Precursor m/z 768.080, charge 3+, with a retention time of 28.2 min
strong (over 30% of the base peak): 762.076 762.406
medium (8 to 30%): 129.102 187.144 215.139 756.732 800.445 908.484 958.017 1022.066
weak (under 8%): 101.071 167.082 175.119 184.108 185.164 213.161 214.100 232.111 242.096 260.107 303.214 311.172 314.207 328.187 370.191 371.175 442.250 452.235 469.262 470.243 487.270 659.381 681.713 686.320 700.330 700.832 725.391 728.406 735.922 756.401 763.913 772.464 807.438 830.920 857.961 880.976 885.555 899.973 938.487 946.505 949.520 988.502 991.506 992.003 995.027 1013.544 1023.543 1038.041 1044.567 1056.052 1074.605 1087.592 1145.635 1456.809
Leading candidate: QMKVTDETVRNDLINLEKR (99%)
Modifications: none
Molecular formula: C96H168N30O33S
Calculated monoisotopic mass: 2301.2111 Da
From protein: Transcriptional regulator, DeoR family (Amuc_0468, B2UNT6)
Precursor neutral mass: 2301.218 Da
Fragment assignments: a1 at 101.071, y1 at 175.119, a2 at 232.111, b2-H2O at 242.096, b2 at 260.107, y2 at 303.214, b3-H2O at 370.191, b3-NH3 at 371.175, b4-H2O at 469.262, b4-NH3 at 470.243, b4 at 487.270, y5 at 659.381, y17+++ at 681.713, b6-NH3 at 686.320, b12-H2O++ at 700.330, b12-NH3++ at 700.832, y18+++ at 725.391, y12++ at 735.922, precursor-H2O+++ at 762.076, precursor-NH3+++ at 762.406, y6 at 772.464, y13++ at 800.445, y14++ at 857.961, y7 at 885.555, y15-NH3++ at 899.973, y15++ at 908.484, y16++ at 958.017, b17-H2O++ at 991.506, b17-NH3++ at 992.003, y17-NH3++ at 1013.544, y17++ at 1022.066, b18-NH3++ at 1056.052, y18++ at 1087.592

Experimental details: The sample comes from Akkermansia muciniphila ATCC BAA-835. Sample details: strain: MucT (ATCC BAA-835); material: cells; medium: basal medium; treatment: vehicle control; time: 12 h. enzyme=trypsin. MS instrument: Orbitrap Exploris 480 | fragmentation: HCD.